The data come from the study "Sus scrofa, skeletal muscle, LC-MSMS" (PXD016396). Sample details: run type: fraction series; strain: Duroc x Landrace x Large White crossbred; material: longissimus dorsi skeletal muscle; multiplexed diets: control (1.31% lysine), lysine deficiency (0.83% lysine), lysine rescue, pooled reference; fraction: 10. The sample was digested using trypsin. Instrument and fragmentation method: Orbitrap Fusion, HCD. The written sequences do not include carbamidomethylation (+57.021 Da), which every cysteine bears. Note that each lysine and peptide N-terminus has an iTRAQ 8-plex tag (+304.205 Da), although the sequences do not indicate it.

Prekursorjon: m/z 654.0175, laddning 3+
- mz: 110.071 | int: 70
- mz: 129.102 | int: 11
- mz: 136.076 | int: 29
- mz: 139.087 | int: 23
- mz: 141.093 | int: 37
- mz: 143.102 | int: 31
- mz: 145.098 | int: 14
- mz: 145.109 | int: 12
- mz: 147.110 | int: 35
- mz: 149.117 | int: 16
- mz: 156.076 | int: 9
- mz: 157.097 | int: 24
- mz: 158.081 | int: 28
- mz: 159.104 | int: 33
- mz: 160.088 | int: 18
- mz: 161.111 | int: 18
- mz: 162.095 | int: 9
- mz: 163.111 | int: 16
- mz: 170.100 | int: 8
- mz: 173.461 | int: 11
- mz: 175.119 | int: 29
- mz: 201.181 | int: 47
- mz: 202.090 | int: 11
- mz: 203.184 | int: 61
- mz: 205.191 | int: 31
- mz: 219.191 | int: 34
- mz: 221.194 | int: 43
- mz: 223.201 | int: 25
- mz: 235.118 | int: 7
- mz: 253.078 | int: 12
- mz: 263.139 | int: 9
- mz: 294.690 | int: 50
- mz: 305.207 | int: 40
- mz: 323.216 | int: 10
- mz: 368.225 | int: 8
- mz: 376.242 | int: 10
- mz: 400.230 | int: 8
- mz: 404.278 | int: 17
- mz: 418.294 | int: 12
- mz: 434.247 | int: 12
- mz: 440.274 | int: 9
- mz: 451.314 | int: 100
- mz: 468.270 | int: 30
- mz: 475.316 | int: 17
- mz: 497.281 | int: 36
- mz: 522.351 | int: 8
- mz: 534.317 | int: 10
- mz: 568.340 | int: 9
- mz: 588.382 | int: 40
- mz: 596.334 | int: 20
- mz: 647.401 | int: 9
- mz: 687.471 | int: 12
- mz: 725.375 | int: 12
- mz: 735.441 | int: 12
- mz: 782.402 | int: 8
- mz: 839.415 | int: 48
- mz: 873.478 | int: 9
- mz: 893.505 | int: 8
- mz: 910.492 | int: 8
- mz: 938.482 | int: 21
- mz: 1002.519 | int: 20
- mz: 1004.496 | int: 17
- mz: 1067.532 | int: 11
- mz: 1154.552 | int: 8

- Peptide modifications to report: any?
  No, none to report.

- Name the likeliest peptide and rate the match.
  YQEGGVESAFHK
Confidence: confident, 99%
Next best: none found

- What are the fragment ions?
  y1 451.314
imm(H) 110.071
y2²⁺ 294.690
b5 839.415
y2 588.382
b1 468.270
imm(Y) 136.076
b6 938.482
b2 596.334
b3 725.375
y3 735.441
b7 1067.532
a2 568.340
a1 440.274
a6 910.492
b4 782.402
b8 1154.552
y3²⁺ 368.225
y5 893.505

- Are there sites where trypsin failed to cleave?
  No missed cleavages.

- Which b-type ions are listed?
  b1, b2, b3, b4, b5, b6, b7 and b8.

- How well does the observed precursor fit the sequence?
  That is an error of -0.2 ppm, since the calculated m/z is 654.0177.

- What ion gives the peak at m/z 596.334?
  Identity of m/z 596.334: b2 - the first 2 residues (YQ), charge 1+.